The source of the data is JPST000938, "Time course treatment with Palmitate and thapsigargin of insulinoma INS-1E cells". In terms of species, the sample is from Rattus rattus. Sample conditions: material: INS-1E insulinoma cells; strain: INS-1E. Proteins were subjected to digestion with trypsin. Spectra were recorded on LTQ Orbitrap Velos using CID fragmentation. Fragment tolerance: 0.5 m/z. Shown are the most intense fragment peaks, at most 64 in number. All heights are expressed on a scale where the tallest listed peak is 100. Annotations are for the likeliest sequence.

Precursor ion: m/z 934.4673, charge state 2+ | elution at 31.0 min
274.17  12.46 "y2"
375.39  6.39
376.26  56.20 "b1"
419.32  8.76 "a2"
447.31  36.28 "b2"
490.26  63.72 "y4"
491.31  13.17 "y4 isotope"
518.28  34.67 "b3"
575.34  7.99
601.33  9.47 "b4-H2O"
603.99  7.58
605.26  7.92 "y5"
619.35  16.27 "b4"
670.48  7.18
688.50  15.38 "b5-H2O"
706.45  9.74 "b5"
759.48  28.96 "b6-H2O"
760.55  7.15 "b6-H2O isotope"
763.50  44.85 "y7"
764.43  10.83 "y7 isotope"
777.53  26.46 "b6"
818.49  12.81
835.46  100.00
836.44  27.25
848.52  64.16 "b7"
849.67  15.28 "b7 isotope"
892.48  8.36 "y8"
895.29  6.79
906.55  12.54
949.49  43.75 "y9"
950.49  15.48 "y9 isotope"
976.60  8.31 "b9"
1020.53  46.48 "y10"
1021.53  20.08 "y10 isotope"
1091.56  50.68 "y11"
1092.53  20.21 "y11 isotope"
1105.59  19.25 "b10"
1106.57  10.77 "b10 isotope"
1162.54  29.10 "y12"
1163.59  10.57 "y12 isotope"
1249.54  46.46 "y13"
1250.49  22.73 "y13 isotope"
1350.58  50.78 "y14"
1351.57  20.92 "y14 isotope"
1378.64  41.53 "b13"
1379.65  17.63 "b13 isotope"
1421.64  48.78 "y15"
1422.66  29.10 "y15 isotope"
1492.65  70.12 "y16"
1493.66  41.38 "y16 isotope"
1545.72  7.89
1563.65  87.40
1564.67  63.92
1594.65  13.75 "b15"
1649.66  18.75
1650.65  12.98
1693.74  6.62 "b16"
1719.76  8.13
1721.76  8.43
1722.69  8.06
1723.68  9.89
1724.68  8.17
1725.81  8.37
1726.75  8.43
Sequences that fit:
1) [+304.2054]-AAATSAAAGESADSEVR [secure]
Chemical formula: C68[13C]7H126N23[15N]O31; Calculated mass: 1866.9226 Da; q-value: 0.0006; From protein: Pantothenate kinase 2 (Pank2, F1LT70); Location: 29-45; Residues the ladder does not order: S11-A12, S14-E15